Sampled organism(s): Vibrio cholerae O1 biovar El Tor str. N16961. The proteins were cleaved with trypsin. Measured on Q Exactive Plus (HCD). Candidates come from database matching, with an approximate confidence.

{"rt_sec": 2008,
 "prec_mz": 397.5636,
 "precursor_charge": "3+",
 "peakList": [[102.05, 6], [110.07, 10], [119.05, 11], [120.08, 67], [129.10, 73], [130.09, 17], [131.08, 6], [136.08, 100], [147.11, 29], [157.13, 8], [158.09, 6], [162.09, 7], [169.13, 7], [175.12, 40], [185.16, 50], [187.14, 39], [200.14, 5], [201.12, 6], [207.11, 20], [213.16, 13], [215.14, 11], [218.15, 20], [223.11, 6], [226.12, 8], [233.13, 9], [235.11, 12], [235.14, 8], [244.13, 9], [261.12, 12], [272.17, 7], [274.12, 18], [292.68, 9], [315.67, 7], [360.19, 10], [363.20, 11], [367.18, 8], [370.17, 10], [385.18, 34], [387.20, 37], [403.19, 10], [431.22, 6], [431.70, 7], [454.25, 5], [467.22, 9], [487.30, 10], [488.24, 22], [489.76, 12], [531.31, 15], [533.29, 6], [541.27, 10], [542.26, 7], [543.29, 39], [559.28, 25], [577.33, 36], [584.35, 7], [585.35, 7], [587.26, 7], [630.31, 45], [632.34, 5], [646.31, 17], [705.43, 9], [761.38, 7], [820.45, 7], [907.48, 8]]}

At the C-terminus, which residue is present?
K = lysine.

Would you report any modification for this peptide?
The answer is no.

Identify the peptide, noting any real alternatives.
VLASDKPYVAK
ID confidence: high, 99%
Not ruled out: none

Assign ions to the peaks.
129.10 [y1-H2O] | 130.09 [y1-NH3] | 136.08 [imm. Y] | 147.11 [y1] | 185.16 [a2] | 200.14 [y2-H2O] | 201.12 [y2-NH3] | 213.16 [b2] | 218.15 [y2] | 360.19 [internal PYV] | 431.22 [internal PYVA] | 454.25 [y8^2] | 489.76 [y9^2] | 577.33 [y5] | 705.43 [y6] | 820.45 [y7] | 907.48 [y8]

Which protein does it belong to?
RNA polymerase sigma factor RpoD (rpoD, Q9KUK1), residues 331 to 341.

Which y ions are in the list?
y1, y2, y5, y6, y7, y8 and y9.